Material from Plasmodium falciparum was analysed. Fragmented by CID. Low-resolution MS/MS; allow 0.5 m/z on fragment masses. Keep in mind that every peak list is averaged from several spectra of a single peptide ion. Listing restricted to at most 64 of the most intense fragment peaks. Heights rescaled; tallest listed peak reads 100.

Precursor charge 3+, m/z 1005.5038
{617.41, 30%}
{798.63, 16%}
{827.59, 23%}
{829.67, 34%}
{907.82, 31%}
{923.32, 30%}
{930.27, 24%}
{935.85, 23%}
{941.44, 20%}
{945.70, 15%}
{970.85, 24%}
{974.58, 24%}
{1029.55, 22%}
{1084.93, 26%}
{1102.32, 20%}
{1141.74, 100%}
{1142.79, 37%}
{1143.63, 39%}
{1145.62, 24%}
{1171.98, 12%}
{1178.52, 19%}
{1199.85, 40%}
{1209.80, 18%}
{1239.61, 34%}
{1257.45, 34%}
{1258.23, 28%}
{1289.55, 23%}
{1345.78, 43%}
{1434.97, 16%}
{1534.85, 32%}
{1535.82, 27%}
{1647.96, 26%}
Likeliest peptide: NINDKEITTNYIDIKS[Phospho]NEVIDLELK, probability 75%; alternatively NINDKEIT[Phospho]TNYIDIKSNEVIDLELK, probability 10%; alternatively NINDKEITT[Phospho]NYIDIKSNEVIDLELK, probability 5%; alternatively NINDKEITTNY[Phospho]IDIKSNEVIDLELK, probability 5%
Localization is not certain.
From protein: Putative metal ion transporter ZIPCO (ZIPCO, Q8IJI1); Location: 120-144; Taxon: Plasmodium falciparum
What each peak is under the best match:
y(10)-H3PO4 1141.74
b(20)++ 1199.85
b(10) 1143.63
y(10)-H3PO4 M+1 1142.79
b(21)++ 1257.45
y(10) 1239.61
y(7) 829.67
b(13) 1534.85
b(16)-H3PO4++ 923.32
y(5) 617.41
b(13) M+1 1535.82
b(14) 1647.96
b(18)-H2O++ or b(18)-NH3++ 1084.93
y(23)+++ 930.27
b(11)-NH3 1289.55
b(7) 827.59
b(9) 1029.55
y(19)-H3PO4++ 1102.32
y(13)++ 798.63
b(24)++ 1434.97